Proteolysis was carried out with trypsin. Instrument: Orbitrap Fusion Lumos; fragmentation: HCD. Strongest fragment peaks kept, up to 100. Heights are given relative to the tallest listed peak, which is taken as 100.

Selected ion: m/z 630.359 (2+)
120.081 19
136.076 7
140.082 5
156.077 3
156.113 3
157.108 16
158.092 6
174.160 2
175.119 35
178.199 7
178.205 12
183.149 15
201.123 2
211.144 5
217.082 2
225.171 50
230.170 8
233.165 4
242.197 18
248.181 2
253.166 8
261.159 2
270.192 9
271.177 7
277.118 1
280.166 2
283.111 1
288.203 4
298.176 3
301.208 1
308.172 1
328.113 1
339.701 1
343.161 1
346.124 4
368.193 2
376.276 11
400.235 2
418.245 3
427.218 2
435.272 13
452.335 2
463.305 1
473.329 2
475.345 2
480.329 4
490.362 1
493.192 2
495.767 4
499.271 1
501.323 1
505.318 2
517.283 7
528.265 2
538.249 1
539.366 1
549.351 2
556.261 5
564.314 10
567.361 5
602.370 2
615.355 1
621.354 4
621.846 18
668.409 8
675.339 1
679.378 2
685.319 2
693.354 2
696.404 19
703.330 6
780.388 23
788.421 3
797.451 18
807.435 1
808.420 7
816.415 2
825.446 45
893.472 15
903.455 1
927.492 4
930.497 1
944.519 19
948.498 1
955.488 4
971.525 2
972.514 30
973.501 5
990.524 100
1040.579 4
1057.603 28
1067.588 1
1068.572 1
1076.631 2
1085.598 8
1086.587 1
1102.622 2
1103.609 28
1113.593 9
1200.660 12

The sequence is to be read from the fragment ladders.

The precursor ion at m/z 630.359 carries charge 2+, so its neutral mass is 1258.703 Da.

y fragments, read from the C-terminus, starting with one water and one proton (19.018):
y1 175.119: +156.101 = R
y2 288.203: +113.084 = L/I
y3 435.272: +147.069 = F
y4 564.314: +129.042 = E
y5 693.354: +129.040 = E
y6 780.388: +87.034 = S
y7 893.472: +113.084 = L/I
y8 990.524: +97.052 = P
y9 1103.609: +113.085 = L/I
Last y ion to whole peptide (MH+): 156.10 = R

b series read N-terminus first; origin at a proton (1.007):
b2 270.192: +269.185 = a gap that fits L/I + R (order open)
b4 480.329: +210.137 = a gap that fits L/I + P (order open)
b5 567.361: +87.032 = S
b6 696.404: +129.043 = E
b7 825.446: +129.042 = E
b8 972.514: +147.068 = F
b9 1085.598: +113.084 = L/I
Delta (MH+ - H2O - last b): 156.10 = R

For the matched peptide, RIPLSEEFLR, the calculated mass is 1258.703 Da. The masses do not tell L from I, so that choice is not read from the ladders.

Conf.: confident
Fragment ions: {"imm F": 120.081, "y1-H2O": 157.108, "y1-NH3": 158.092, "y1": 175.119, "IP-CO internal": 183.149, "LS internal": 201.123, "IP internal": 211.144, "SE internal": 217.082, "FL-CO internal": 233.165, "a2": 242.197, "b2-NH3": 253.166, "FL internal": 261.159, "b2": 270.192, "y2-NH3": 271.177, "EF internal": 277.118, "PLS-H2O internal": 280.166, "y2": 288.203, "PLS internal": 298.176, "SEE-H2O internal": 328.113, "b6-H2O++": 339.701, "SEE internal": 346.124, "y3-NH3": 418.245, "PLSE internal": 427.218, "y3": 435.272, "a4": 452.335, "b4-NH3": 463.305, "b4": 480.329, "SEEF internal": 493.192, "y8++": 495.767, "a5": 539.366, "b5-H2O": 549.351, "PLSEE internal": 556.261, "y4": 564.314, "b5": 567.361, "precursor-H2O++": 621.354, "precursor-NH3++": 621.846, "a6": 668.409, "b6-NH3": 679.378, "y5": 693.354, "b6": 696.404, "PLSEEF internal": 703.330, "y6": 780.388, "a7": 797.451, "b7-H2O": 807.435, "b7-NH3": 808.420, "b7": 825.446, "y7": 893.472, "a8": 944.519, "b8-NH3": 955.488, "b8": 972.514, "y8-NH3": 973.501, "y8": 990.524, "a9": 1057.603, "b9-H2O": 1067.588, "b9-NH3": 1068.572, "b9": 1085.598, "y9-NH3": 1086.587, "y9": 1103.609}